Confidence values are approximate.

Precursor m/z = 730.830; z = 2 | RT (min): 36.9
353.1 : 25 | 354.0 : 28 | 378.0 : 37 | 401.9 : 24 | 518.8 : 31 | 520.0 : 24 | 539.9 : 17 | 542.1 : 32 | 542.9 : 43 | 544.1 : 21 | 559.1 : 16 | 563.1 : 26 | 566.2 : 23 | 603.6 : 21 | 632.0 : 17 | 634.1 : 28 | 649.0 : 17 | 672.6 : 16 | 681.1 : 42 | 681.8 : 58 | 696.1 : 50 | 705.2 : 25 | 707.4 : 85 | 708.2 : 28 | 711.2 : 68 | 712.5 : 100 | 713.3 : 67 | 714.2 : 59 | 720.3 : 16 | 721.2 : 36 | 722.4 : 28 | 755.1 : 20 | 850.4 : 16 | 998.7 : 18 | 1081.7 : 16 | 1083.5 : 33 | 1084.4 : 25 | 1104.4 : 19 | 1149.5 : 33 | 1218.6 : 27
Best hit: VPDPDSTDNPEFK
Probability: 0.99
Runners-up: none close
Monoisotopic mass: 1459.6467 Da; Matched intensity: 18%; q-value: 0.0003; Observed mass: 1459.645 Da; Order not fixed by the main ion series: P2-D3, P4-S6, N9-K13
What each peak is: 634.1 -> y5; 850.4 -> y7; 1149.5 -> y10; 681.8 -> y12²⁺; 712.5 -> b7

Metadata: The sample was digested using trypsin. For these spectra the fragmentation method was CID. Fragment masses are of low resolution, good to about 0.5 m/z.